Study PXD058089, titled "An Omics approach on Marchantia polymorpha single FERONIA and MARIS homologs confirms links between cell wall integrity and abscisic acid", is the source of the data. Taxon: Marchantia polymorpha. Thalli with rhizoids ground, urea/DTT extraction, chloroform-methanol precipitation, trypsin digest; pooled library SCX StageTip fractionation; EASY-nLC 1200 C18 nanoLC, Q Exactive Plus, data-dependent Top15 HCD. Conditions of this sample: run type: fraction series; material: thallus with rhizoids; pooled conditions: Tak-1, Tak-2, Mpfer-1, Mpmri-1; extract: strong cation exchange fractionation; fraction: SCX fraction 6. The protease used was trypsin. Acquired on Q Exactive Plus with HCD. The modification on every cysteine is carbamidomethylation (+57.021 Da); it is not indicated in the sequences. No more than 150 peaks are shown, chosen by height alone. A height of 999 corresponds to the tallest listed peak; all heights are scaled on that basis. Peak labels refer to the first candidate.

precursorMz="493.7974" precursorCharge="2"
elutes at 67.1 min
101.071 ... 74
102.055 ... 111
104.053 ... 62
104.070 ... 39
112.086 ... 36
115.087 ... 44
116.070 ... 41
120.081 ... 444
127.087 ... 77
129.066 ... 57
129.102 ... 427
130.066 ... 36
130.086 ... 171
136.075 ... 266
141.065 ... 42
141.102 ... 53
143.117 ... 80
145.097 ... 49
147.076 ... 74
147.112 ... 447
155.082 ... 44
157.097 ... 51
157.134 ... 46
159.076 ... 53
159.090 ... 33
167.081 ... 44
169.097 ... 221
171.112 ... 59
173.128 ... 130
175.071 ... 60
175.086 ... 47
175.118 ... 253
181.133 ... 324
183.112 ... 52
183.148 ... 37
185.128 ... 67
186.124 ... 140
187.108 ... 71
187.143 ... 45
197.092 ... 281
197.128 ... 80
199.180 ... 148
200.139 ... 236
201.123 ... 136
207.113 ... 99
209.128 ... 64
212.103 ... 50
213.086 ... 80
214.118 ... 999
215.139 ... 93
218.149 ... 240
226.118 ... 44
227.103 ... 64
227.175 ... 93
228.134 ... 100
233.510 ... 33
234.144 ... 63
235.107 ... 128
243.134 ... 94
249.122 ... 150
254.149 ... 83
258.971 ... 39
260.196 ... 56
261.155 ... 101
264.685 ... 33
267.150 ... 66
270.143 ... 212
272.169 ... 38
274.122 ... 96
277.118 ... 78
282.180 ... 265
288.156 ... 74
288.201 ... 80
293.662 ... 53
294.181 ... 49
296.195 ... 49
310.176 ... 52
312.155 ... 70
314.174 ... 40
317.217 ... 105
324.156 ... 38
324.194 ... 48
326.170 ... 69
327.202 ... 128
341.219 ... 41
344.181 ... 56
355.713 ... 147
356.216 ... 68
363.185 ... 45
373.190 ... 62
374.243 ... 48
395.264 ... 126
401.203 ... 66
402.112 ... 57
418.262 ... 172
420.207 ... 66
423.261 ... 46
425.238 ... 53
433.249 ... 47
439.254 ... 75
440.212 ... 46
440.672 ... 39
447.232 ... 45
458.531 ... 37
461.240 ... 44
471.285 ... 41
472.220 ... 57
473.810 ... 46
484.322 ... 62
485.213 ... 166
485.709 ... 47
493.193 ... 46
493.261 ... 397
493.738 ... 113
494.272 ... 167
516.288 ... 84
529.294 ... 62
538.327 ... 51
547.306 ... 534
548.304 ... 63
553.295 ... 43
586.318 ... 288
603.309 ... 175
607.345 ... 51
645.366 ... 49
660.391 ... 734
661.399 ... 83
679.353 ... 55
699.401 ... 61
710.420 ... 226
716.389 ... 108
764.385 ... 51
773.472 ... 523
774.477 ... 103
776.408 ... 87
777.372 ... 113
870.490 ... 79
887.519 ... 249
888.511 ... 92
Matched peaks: 147.11 is y1 | 218.15 is y2 | 317.22 is y3 | 418.26 is y4 | 547.31 is y5 | 660.39 is y6 | 773.47 is y7 | 887.52 is y8 | 214.12 is b2 | 327.20 is b3 | 129.10 is y1-18 | 130.09 is y1-17 | 200.14 is y2-18 | 201.12 is y2-17 | 529.29 is y5-18 | 870.49 is y8-17 | 197.09 is b2-17 | 310.18 is b3-17 | 423.26 is b4-17 | 186.12 is a2 | 326.17 is int LET-18 | 341.22 is int NIL | 344.18 is int LET | 356.22 is int ILE | 401.20 is int ETVA | 102.06 is E immonium | 661.40 is y6+i | 774.48 is y7+i
Proposed peptide: VNILETVAK - confident, 99%
Modifications: none | Molecular formula: C44H79N11O14 | Error: -0.6 ppm | Matched intensity: 40% | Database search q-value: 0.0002 | Neutral mass: 985.580 Da | Order not shown by the fragments: none